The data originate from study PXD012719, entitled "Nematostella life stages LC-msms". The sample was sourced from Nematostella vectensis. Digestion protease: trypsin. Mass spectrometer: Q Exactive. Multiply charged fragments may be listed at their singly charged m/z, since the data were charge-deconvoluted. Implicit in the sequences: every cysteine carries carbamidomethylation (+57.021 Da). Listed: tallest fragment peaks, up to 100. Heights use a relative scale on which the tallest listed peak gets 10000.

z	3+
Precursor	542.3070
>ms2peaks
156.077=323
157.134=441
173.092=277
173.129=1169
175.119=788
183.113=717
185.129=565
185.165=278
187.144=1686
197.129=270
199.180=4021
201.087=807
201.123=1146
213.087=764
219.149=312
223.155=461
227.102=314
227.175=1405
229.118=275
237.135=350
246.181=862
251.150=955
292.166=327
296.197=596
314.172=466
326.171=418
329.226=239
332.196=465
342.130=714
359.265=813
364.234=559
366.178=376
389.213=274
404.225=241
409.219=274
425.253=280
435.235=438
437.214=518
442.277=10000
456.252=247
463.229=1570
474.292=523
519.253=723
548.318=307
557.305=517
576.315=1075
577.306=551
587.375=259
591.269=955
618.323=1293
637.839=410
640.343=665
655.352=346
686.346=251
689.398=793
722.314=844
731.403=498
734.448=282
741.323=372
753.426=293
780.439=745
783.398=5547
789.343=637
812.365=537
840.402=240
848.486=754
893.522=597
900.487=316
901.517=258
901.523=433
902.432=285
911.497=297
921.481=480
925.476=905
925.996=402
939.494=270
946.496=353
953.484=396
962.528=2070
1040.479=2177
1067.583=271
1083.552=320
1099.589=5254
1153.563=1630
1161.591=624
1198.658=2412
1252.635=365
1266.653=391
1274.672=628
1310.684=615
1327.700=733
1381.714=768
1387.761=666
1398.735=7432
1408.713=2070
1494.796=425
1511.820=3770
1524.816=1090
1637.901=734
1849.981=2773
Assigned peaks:
  246.181 y2
  359.265 y3
  474.292 y4
  587.375 y5
  734.448 y6
  848.486 y7
  962.528 y8
  1099.589 y9
  1198.658 y10
  1327.700 y11
  1398.735 y12
  1511.820 y13
  227.175 b2
  332.196 b6^2+
  389.213 b7^2+
  576.315 b10^2+
  1266.653 b11
  1310.684 y11-17
  655.352 y11-18^2+
  1381.714 y12-17
  1494.796 y13-17
  199.180 a2
  314.172 internal-LAE
  366.178 internal-EVH
  437.214 internal-AEVH
Ranking:
* ILAEVHNNFIDLVK 0.99
Modifications: none
Molecular formula: C75H121N19O21
Intensity explained: 37%
Cleavages seen: 12 of 13
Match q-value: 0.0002
Neutral mass: 1623.899 Da
Residues the ladder does not order: V13-K14